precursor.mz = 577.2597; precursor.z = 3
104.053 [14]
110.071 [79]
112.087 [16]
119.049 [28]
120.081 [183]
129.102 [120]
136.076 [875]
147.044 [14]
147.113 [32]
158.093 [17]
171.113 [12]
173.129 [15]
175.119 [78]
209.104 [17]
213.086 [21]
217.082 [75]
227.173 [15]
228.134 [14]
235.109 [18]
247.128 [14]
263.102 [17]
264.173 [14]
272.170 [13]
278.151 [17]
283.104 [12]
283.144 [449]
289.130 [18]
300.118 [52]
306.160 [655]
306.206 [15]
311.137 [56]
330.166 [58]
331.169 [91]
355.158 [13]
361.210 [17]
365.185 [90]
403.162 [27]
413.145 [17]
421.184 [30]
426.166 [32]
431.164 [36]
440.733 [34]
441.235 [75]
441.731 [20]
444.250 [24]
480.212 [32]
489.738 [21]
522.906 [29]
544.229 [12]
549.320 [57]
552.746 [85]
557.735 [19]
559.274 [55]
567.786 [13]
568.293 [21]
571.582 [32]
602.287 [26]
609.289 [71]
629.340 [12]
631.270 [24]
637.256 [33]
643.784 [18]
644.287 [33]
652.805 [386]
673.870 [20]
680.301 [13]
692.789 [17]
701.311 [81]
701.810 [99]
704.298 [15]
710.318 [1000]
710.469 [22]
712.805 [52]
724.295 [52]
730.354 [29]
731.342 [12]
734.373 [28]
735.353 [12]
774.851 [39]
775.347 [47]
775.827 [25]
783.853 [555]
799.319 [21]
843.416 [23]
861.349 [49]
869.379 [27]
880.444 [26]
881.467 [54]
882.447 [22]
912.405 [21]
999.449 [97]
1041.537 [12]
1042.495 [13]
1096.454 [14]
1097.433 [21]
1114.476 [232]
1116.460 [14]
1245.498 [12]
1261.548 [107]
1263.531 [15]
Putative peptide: YFDSLSRHSSEDMR (prob. 99%)
Mods: none; Chemical formula: C72H108N22O26S; Calculated mass: 1728.7526 Da; Mass error: +2.7 ppm; Bond coverage: 11 of 13; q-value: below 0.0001; Measured neutral mass: 1728.757 Da
Identified fragments: 710.318 = y(12)^2, 136.076 = Y immonium, 306.160 = y(2), 783.853 = y(13)^2, 283.144 = a(2), 652.805 = y(11)^2, 120.081 = F immonium, 701.810 = y(12)-NH3^2, 999.449 = y(8)-H2O, 552.746 = y(9)^2, 701.311 = y(12)-H2O^2, 110.071 = H immonium, 175.119 = y(1), 217.082 = int SE, 609.289 = y(10)^2, 311.137 = b(2), 712.805 = b(12)^2, 724.295 = y(6), 861.349 = y(7), 775.347 = y(13)-NH3^2, 774.851 = y(13)-H2O^2, 644.287 = y(11)-NH3^2, 637.256 = y(5), 571.582 = precursor-NH3^3, 426.166 = b(3), 421.184 = y(3), 522.906 = y(13)^3, 289.130 = y(2)-NH3, 235.109 = int FD-CO, 263.102 = int FD, 158.093 = y(1)-NH3, 112.087 = R-NH3 immonium, 704.298 = b(12)-NH3^2, 104.053 = M immonium, 544.229 = y(9)-NH3^2

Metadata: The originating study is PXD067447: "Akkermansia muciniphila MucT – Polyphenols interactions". Sample organism: Akkermansia muciniphila ATCC BAA-835. Experimental condition: strain: MucT (ATCC BAA-835); material: cells; medium: basal medium; treatment: vehicle control; time: 21 h. The proteins were cleaved with trypsin. The measurements used Orbitrap Exploris 480 as the mass spectrometer and HCD for fragmentation.